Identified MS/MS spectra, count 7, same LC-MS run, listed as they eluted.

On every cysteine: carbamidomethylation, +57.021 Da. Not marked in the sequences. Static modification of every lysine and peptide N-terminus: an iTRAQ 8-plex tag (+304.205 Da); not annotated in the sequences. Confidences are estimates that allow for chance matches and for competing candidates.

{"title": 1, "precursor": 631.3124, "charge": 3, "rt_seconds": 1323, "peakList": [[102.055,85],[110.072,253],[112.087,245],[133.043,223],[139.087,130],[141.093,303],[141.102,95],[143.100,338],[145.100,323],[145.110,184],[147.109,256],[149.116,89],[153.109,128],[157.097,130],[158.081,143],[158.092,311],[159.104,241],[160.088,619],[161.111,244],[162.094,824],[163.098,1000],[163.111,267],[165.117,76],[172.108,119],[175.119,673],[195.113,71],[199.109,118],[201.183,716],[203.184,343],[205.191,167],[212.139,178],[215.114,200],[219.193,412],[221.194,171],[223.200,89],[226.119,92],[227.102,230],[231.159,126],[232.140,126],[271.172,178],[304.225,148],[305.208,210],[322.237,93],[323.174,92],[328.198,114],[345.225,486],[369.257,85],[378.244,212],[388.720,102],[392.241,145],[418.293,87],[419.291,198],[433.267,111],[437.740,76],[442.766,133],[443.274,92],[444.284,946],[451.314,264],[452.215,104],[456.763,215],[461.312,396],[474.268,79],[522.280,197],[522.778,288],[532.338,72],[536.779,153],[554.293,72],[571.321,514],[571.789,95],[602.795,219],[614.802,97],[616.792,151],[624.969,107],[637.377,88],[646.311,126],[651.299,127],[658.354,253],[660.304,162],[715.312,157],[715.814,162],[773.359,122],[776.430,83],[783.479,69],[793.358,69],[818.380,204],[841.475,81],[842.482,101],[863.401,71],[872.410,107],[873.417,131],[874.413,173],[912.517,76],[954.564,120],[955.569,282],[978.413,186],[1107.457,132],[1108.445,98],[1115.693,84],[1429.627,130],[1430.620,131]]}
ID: RPPQECCSPELGR isolated at M+2 (firm, 99%)
Formula: C70[13C]7H128N25[15N]O25S2
Residues the ladder does not order: P2-Q4
Annotated peaks:
y1 175.12
y2 232.14
y3 345.23
y4 474.27
y5 571.32
y6 658.35
y7 818.38
y8 978.41
y9 1107.46
y12 1429.63
y12 2+ 715.31
b1 461.31
b1 2+ 231.16
b4 783.48
b4 2+ 392.24
b5 912.52
b5 2+ 456.76
b6 2+ 536.78
b7 2+ 616.79
b8 2+ 660.30
b10 2+ 773.36
y1-NH3 158.09
y2-NH3 215.11
y3-NH3 328.20
y5-NH3 554.29
b2-NH3 2+ 271.17
b8-H2O 2+ 651.30
precursor-NH3 3+ 624.97
PPQ internal 323.17
PPQE internal 452.22
E immonium 102.06
R-NH3 immonium 112.09
C(cam) immonium 133.04
y12 2+ iso1 715.81
y12 iso1 1430.62

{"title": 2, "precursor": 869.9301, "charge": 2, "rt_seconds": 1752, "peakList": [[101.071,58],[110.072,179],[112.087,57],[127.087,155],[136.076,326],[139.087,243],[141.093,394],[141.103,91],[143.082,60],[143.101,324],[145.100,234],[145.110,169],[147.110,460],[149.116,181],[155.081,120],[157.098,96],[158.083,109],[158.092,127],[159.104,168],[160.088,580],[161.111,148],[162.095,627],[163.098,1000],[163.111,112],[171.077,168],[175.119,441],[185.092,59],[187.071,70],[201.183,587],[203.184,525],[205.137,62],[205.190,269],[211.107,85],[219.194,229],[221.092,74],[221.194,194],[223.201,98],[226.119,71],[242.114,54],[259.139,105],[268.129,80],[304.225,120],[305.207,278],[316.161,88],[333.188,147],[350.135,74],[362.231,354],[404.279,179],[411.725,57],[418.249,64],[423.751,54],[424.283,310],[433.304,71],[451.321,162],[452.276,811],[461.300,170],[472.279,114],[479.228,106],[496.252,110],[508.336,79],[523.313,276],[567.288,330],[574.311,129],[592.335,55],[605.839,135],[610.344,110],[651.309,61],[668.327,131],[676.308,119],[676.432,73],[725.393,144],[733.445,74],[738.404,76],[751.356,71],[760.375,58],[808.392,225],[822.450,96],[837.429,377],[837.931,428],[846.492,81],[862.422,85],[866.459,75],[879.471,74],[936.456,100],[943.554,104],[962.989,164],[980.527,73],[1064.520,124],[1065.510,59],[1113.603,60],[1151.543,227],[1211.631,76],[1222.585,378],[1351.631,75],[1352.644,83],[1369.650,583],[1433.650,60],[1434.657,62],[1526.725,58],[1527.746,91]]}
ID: FASQQGM[+15.9949]TAYGTR isolated at M+1 (firm, 99%)
Formula: C67[13C]7H116N21[15N]O24S
Residues the ladder does not order: G6-M7, G11-T12
Annotated peaks:
y1 175.12
y3 333.19
y4 496.25
y5 567.29
y6 668.33
b1 452.28
b2 523.31
b3 610.34
b4 738.40
b5 866.46
y1-NH3 158.09
y2-NH3 259.14
y3-NH3 316.16
y4-NH3 479.23
y6-NH3 651.31
y8-CH4SO 808.39
b3-H2O 592.34
a1 424.28
precursor-CH4SO 2+ 837.43
Q immonium 101.07
R-NH3 immonium 112.09
Y immonium 136.08
cleaved tag 305.21
precursor-CH4SO 2+ iso1 837.93

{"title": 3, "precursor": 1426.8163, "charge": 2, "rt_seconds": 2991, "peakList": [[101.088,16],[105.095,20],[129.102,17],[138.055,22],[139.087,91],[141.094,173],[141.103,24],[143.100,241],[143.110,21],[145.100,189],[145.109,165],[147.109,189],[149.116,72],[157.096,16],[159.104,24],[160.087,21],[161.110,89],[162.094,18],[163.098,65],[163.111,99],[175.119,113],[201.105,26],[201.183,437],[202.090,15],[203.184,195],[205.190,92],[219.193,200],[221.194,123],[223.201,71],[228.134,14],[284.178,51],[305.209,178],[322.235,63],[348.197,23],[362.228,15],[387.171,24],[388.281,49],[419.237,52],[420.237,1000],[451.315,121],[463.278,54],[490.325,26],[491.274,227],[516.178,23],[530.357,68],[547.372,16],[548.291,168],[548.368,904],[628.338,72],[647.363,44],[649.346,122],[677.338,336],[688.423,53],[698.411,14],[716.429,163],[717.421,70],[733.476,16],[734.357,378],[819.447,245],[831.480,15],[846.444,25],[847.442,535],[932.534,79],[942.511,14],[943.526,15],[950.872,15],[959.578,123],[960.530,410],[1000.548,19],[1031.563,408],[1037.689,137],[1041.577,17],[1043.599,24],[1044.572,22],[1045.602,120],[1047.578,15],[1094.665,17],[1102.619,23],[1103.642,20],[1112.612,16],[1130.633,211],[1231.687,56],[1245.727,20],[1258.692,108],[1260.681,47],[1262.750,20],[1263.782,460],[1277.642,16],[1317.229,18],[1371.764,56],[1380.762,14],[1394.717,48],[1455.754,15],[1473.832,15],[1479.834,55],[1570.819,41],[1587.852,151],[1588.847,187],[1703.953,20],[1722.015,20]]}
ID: DAGEGLLAVQITDPEGKPK isolated at M+2 (firm, 99%)
Formula: C105[13C]21H212N31[15N]3O39
Residues the ladder does not order: T12-D13, P14-E15, G16-K17
Annotated peaks:
y1 451.32
y2 548.37
y4 1037.69
y6 1263.78
b1 420.24
b2 491.27
b3 548.29
b4 677.34
b5 734.36
b6 847.44
b7 960.53
b8 1031.56
b9 1130.63
b10 1258.69
b11 1371.76
b13 1587.85
y2-H2O 530.36
y10-NH3 1703.95
b7-H2O 942.51
b9-H2O 1112.61
b13-NH3 1570.82
a2 463.28
a4 649.35
a6 819.45
a7 932.53
VQ internal 228.13
GK internal 490.33
cleaved tag 305.21
b13 iso1 1588.85

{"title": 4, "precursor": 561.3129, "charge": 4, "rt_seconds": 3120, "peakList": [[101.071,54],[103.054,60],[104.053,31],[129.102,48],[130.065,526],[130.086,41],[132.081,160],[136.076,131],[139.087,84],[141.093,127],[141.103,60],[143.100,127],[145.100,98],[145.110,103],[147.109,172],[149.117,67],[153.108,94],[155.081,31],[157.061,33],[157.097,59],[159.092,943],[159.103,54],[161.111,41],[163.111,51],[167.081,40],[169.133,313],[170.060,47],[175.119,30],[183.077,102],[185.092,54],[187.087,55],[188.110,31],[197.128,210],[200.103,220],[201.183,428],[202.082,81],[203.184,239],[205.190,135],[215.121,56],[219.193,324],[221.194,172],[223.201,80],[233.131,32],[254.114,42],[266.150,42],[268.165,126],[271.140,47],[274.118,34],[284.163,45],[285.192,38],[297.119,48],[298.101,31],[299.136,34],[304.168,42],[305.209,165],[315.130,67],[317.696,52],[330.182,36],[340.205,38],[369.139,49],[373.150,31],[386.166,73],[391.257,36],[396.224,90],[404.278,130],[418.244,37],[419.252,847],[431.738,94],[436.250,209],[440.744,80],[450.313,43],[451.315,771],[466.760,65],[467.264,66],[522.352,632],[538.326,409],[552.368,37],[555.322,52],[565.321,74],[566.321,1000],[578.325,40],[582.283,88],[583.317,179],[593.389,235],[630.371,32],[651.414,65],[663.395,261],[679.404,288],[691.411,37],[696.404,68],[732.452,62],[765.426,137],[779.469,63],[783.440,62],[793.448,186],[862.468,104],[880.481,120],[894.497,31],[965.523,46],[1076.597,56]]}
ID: NFINSPVAQADWAAK isolated at M+2 (firm, 98%)
Formula: C88[13C]14H158N26[15N]2O28
Residues the ladder does not order: P6-V7, A8-Q9
Annotated peaks:
y1 451.32
y2 522.35
y3 593.39
y4 779.47
y5 894.50
y6 965.52
b1 419.25
b2 566.32
b3 679.40
b4 793.45
b5 880.48
b7 1076.60
b5-H2O 862.47
a1 391.26
a2 538.33
a3 651.41
SP-CO internal 157.10
SP-H2O internal 167.08
PV-CO internal 169.13
SP internal 185.09
PV internal 197.13
AQ internal 200.10
NS internal 202.08
PVA internal 268.17
AQA internal 271.14
NSP internal 299.14
QAD internal 315.13
ADW internal 373.15
AQAD internal 386.17
PVAQ internal 396.22
PVAQAD internal 582.28
Q immonium 101.07
W immonium 159.09
cleaved tag 305.21

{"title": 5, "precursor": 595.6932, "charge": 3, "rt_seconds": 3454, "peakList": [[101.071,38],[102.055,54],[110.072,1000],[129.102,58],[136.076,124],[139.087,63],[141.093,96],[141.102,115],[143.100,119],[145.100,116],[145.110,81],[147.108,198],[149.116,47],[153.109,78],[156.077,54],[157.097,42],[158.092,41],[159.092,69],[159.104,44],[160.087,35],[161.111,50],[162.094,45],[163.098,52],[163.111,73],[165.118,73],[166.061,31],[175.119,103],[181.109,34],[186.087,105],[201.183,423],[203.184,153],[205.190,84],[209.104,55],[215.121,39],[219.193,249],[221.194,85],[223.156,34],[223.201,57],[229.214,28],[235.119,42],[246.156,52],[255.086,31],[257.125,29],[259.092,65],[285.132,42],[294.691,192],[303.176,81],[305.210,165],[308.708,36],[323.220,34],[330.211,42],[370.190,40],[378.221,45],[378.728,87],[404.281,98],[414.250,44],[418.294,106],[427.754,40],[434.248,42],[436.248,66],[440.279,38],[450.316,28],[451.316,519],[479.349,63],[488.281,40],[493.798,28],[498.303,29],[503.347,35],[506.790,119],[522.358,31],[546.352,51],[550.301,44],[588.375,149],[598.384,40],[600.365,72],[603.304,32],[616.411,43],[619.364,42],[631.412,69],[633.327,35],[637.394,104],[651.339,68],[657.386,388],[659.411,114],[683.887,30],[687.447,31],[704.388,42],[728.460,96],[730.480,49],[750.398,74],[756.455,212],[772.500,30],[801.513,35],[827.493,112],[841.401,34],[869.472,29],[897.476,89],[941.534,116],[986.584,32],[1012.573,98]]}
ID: EALGIPAAASFK isolated at M+2 (good, 95%)
Formula: C68[13C]14H135N19[15N]2O22
Residues the ladder does not order: A2-I5, P6-A7, A9-S10
Annotated peaks:
y1 451.32
y2 598.38
y4 756.46
y4 2+ 378.73
y5 827.49
y5 2+ 414.25
y7 2+ 498.30
b1 434.25
b3-H2O 600.37
b4-H2O 657.39
E immonium 102.06
cleaved tag 305.21

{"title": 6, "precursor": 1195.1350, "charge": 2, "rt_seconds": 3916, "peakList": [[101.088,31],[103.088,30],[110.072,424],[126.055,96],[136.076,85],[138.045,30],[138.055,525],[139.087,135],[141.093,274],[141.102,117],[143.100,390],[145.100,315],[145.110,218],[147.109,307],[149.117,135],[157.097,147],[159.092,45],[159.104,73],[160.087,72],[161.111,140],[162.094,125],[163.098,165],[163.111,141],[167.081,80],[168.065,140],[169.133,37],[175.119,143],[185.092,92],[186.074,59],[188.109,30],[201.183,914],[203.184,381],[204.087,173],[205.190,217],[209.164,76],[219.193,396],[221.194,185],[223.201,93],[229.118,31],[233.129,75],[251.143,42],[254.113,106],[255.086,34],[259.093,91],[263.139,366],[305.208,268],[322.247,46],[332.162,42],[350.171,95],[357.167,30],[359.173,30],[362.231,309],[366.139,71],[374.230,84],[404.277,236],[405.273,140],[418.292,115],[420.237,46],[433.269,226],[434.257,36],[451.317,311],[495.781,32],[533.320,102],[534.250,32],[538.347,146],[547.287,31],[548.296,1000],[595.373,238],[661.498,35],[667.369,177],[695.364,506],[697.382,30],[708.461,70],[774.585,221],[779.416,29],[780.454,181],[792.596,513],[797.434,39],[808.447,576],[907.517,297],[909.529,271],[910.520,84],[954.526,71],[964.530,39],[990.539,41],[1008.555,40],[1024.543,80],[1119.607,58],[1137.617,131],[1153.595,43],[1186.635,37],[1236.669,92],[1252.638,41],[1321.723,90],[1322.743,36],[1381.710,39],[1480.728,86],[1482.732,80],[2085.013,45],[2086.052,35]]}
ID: GADFLVTEVEN[+0.9840]GGSLGSK (firm, 99%)
Formula: C90[13C]14H169N25[15N]2O36
Residues the ladder does not order: G12-S14
Annotated peaks:
y1 451.32
y2 538.35
y3 595.37
y4 708.46
y7 909.53
y8 1024.54
y9 1153.60
y11 1381.71
y12 1482.73
b1 362.23
b2 433.27
b3 548.30
b4 695.36
b5 808.45
b6 907.52
b7 1008.56
b8 1137.62
b9 1236.67
b11 1480.73
b7-H2O 990.54
b8-H2O 1119.61
a2 405.27
a4 667.37
a5 780.45
precursor-NH3 2+ 1186.64
cleaved tag 305.21

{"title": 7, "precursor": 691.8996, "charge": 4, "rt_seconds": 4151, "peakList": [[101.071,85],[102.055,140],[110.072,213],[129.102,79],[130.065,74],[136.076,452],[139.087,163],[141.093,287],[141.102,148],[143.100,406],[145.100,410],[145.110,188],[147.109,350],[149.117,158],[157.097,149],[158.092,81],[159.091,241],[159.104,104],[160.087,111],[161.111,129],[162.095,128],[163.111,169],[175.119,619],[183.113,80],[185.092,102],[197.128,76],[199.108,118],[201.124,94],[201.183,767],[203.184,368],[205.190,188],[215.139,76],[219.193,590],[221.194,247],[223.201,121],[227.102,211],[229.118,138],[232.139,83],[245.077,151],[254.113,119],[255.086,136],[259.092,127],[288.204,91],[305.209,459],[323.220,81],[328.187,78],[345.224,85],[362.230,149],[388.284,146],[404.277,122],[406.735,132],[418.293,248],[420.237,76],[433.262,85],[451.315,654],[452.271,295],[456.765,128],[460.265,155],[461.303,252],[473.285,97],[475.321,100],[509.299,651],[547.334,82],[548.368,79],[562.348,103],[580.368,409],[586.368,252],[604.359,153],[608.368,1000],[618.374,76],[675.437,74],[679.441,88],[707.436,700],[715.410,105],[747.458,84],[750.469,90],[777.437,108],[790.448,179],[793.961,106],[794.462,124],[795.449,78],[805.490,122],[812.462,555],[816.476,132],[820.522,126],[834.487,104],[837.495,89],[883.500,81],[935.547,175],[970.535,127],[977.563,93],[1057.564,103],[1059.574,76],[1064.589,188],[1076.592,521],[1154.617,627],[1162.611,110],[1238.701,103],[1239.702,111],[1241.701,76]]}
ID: FGVVLDEIKPSSAPELQAVR isolated at M+1 (firm, 99%)
Formula: C111[13C]14H207N31[15N]2O36
Residues the ladder does not order: F1-G2, A18-V19
Annotated peaks:
y1 175.12
y3 345.22
y4 473.29
y5 586.37
y6 715.41
y7 812.46
y7 2+ 406.74
y8 883.50
y9 970.54
y10 1057.56
y11 1154.62
y12 2+ 793.96
b2 509.30
b3 608.37
b4 707.44
b5 820.52
b6 935.55
b7 1064.59
b9 2+ 805.49
y1-NH3 158.09
a4 679.44
VLD internal 328.19
EIK internal 675.44
Q immonium 101.07
E immonium 102.06
y12 2+ iso1 794.46

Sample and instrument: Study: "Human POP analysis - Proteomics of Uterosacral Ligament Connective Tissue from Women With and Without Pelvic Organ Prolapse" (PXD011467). The sample was sourced from Homo sapiens. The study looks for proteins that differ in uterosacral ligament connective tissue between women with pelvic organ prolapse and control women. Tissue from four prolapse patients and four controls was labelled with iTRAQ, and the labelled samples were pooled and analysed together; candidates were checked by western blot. The sample: material: uterosacral ligament connective tissue. Digested with trypsin. Mass spectrometer: Q Exactive.